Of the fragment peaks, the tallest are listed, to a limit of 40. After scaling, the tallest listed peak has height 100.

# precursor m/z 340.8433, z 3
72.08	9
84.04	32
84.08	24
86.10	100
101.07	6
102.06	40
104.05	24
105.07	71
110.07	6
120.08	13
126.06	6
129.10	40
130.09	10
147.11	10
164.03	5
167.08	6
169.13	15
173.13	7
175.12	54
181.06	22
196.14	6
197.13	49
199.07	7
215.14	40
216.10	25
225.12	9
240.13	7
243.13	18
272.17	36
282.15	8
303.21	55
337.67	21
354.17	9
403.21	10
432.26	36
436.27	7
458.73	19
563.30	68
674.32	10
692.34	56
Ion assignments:
- 175.12: y(1)
- 303.21: y(2)
- 432.26: y(3)
- 563.30: y(4)
- 282.15: y(4)++
- 692.34: y(5)
- 403.21: y(6)++
- 216.10: b(2)
- 674.32: y(5)-H2O
- 337.67: y(5)-H2O++
- 458.73: y(7)-NH3++
- 199.07: b(2)-NH3
- 215.14: internal LE-CO
- 225.12: internal LE-H2O
- 243.13: internal LE
- 84.04: immonium E-H2O
- 84.08: immonium K-NH3
- 86.10: immonium L/I
- 101.07: immonium Q
- 102.06: immonium E
- 104.05: immonium M
Likeliest peptide: SQLEMEKR
Confidence: almost certain
Mods: none
Molecular formula: C41H73N13O15S
Calculated monoisotopic mass: 1019.5070 Da
Precursor error: +1.1 ppm
Share of listed intensity explained: 67%
Bonds covered: 6 of 7
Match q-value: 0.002
Source protein: Protein phosphatase 1 regulatory subunit 12A (Ppp1r12a, Q9DBR7)
Residues: 977-984
Neutral mass: 1019.508 Da
Order not shown by the fragments: S1-Q2

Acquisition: The sample material stems from Mus musculus. Sample details: material: whole brain lysate immunoprecipitate; treatment: anti-Gαo IP, GTPγS; dose: 100 µM nucleotide; extract: gel plug in-gel tryptic digest. Enzyme used for proteolysis: trypsin. Data were collected with HCD fragmentation on Q Exactive Plus.